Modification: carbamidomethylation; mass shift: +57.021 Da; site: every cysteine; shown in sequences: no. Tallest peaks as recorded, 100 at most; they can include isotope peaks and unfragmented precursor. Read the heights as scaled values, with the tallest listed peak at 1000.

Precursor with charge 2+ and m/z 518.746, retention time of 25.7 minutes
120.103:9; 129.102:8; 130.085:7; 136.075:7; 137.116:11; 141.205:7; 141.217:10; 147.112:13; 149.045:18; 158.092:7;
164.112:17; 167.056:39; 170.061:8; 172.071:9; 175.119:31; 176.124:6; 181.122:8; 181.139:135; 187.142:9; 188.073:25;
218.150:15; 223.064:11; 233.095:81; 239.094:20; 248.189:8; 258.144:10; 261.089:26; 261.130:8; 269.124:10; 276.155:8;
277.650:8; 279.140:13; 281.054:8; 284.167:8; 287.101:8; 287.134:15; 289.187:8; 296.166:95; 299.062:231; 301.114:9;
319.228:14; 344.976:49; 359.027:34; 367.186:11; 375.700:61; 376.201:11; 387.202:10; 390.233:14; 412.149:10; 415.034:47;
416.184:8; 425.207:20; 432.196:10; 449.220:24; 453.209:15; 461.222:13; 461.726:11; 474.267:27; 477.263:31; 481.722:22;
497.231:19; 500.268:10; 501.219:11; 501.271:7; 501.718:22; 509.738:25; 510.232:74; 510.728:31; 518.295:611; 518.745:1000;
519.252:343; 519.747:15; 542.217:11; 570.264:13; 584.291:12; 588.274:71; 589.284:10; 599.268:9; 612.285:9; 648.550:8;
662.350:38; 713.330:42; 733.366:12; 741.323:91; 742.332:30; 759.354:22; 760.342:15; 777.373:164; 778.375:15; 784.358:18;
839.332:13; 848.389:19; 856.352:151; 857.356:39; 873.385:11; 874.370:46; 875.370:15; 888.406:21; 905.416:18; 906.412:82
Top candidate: GGGDR(+6.02)YEDR(+6.02)
Match confidence: firm, 99%
Other contenders: none
Mods: a heavy SILAC label on R5 and a heavy SILAC label on R9 | Monoisotopic mass: 1035.4772 Da | Protein match: Eukaryotic translation initiation factor 4B (EIF4B, P23588) | Protein positions: 293-301 | Neutral mass: 1035.477 Da
Annotation: 518.745 parent 2+, 519.252 parent 2+ isotope, 856.352 b8, 181.139 y1, 296.166 y2, 741.323 b7, 510.232 parent-NH3 2+, 588.274 y4, 375.700 y5 2+, 713.330 a7, 857.356 b8 isotope, 742.332 b7 isotope, 509.738 parent-H2O 2+, 449.220 b5, 481.722 y8-NH3 2+, 425.207 y3, 848.389 y6-NH3, 905.416 y7-NH3, 164.112 y1-NH3, 453.209 y7-NH3 2+, 279.140 y2-NH3, 839.332 b8-NH3, 570.264 y4-H2O, 733.366 y5-NH3, 584.291 a6, 367.186 y5-NH3 2+, 376.201 y5 2+ isotope, 432.196 b5-NH3, 612.285 b6, 172.071 b3, 287.101 b4, 136.075 immonium Y

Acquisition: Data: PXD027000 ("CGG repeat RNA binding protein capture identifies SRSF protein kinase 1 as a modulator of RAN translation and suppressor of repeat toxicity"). Taxonomy: Homo sapiens. Conditions of this sample: strain: HEK293T; material: cells; extract: FLAG pull-down of PP7-tagged RNA. For digestion, trypsin was used. MS/MS on Orbitrap Fusion, fragmentation by HCD.